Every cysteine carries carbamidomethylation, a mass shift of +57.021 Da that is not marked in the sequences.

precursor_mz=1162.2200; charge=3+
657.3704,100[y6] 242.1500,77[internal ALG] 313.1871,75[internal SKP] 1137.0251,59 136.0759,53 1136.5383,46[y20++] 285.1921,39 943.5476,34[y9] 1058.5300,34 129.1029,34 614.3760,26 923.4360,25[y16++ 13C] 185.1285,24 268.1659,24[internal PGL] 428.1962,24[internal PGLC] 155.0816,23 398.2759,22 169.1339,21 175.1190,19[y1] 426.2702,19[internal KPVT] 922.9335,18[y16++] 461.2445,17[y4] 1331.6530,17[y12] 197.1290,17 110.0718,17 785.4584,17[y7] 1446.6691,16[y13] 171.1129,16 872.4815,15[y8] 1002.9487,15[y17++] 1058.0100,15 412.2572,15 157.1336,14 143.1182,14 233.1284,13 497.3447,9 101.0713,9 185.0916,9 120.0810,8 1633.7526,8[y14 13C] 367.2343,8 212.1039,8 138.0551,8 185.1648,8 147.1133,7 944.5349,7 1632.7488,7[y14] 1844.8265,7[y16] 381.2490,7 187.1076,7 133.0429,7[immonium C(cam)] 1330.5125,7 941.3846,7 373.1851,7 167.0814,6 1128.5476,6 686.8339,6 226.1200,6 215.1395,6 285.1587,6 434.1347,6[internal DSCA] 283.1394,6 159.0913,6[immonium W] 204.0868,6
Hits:
1. [Acetyl]-GRALGALVDSCAPGLCPDWDSWDASKPVTNAR (fairly confident, 90%)
Modifications: acetylation on the N-terminus
Formula: C149H230N44O49S2
Monoisotopic mass: 3483.6300 Da
Error: +2.4 ppm
Share of listed intensity explained: 49%
Backbone bonds with an ion: 12 of 31
Protein's organism: Homo sapiens

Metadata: organism=Homo sapiens. For these spectra the fragmentation method was HCD.